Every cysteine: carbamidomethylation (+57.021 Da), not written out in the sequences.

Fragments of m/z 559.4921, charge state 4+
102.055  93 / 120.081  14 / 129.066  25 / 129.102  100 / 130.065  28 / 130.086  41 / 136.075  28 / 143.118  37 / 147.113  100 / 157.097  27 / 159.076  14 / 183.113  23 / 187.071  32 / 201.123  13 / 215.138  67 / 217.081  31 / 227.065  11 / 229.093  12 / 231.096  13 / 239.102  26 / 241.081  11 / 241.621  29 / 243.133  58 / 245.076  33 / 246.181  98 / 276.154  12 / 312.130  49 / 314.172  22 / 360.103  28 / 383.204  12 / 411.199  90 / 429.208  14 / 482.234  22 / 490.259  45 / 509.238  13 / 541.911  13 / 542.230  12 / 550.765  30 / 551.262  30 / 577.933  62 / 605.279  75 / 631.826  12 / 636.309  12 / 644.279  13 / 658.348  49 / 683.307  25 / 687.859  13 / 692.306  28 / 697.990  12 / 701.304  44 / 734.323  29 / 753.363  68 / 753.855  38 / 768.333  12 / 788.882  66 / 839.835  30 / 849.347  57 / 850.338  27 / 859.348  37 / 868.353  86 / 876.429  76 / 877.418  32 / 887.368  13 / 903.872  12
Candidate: VGGGGTAGGDRWEGEDEDEDVK
Confidence: highly likely, 90%
Modified residues: none | Backbone bonds with an ion: 9 of 21 | Species: Homo sapiens | Precursor neutral mass: 2233.939 Da
Peak assignments: 102.055 immonium E | 129.102 a2 | 130.086 y1-17 | 147.113 y1 | 157.097 b2 | 229.093 int GGGG | 246.181 y2 | 360.103 int DED | 411.199 b6-18 | 429.208 b6 | 482.234 b7-18 | 605.279 y5 | 734.323 y6 | 839.835 y14(2+) | 849.347 y7 | 859.348 y15-18(2+) | 868.353 y15(2+) | 903.872 y16(2+)

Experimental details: The sample comes from Homo sapiens. The sample: material: colorectal tissue, microdissected cells (FFPE); clinical group: adenoma. Enzyme used for proteolysis: trypsin. Peptides were fragmented with HCD.